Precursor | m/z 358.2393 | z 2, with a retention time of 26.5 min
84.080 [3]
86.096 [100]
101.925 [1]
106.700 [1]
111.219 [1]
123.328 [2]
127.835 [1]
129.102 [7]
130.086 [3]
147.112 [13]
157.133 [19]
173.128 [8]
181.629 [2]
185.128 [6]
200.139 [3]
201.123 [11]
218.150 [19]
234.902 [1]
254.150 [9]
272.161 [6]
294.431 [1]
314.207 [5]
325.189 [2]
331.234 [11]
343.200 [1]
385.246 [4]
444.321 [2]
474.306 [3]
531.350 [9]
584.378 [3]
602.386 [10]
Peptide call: LASIIAK
ID confidence: very high
Alternative assignments: none close
PTMs: none | Chemical formula: C33H62N8O9 | Calculated monoisotopic mass: 714.4640 Da | Mass error: +0.1 ppm | Explained intensity: 91% | Cleavages seen: 6 of 6
Fragment matches:
147.112 → y1
218.150 → y2
331.234 → y3
444.321 → y4
531.350 → y5
602.386 → y6
185.128 → b2
272.161 → b3
385.246 → b4
129.102 → y1-18
130.086 → y1-17
200.139 → y2-18
201.123 → y2-17
314.207 → y3-17
584.378 → y6-18
254.150 → b3-18
157.133 → a2
84.080 → K-17 immonium
86.096 → L/I immonium

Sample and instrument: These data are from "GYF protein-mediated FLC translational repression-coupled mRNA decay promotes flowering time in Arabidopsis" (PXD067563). The origin of the sample is Arabidopsis thaliana. The sample: material: seedlings; time: 1 week old; genotype: wild type; treatment: GFP-Trap pull-down; extract: GFP-Trap immunoprecipitate, on-bead digest. The digesting enzyme was trypsin. Instrument: Orbitrap Eclipse, HCD.